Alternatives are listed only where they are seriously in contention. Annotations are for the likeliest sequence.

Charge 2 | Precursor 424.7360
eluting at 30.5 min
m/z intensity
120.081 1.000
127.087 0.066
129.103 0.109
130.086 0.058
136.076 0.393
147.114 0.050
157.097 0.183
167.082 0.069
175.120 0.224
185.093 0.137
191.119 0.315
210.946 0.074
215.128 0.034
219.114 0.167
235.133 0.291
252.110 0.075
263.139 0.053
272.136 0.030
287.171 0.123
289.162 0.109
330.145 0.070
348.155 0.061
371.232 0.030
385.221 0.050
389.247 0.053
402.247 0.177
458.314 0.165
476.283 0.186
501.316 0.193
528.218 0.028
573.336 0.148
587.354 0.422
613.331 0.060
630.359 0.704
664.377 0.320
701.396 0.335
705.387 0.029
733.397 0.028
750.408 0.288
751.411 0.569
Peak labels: 175.120 is y(1), 389.247 is y(3), 476.283 is y(4), 573.336 is y(5), 287.171 is y(5)++, 630.359 is y(6), 701.396 is y(7), 219.114 is b(2), 613.331 is y(6)-NH3, 191.119 is a(2), 120.081 is imm. F
ID: FAGPSTLR, very high
Modified residues: none
Formula: C38H61N11O11
Calculated monoisotopic mass: 847.4552 Da
Precursor mass error: +2.6 ppm
Explained intensity: 44%
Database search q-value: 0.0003
Protein match: Penicillin-binding protein 1A (BruAb1_0926, Q57DJ4)
Residues: 525-532
Residues the ladder does not order: T6-L7
Looks chimeric with: PSYVLGGR [z=2] - 185.093 is b(2), 289.162 is y(3), 348.155 is b(3), 402.247 is y(4), 501.316 is y(5), 664.377 is y(6), 751.411 is y(7)

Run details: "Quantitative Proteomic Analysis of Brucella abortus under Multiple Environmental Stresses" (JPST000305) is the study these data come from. Species: Brucella abortus. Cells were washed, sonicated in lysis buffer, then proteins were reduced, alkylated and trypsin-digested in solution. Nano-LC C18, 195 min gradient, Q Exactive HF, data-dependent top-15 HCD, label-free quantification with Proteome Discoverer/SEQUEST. Experimental condition: strain: 104-M; material: cells. The proteins underwent trypsin digestion.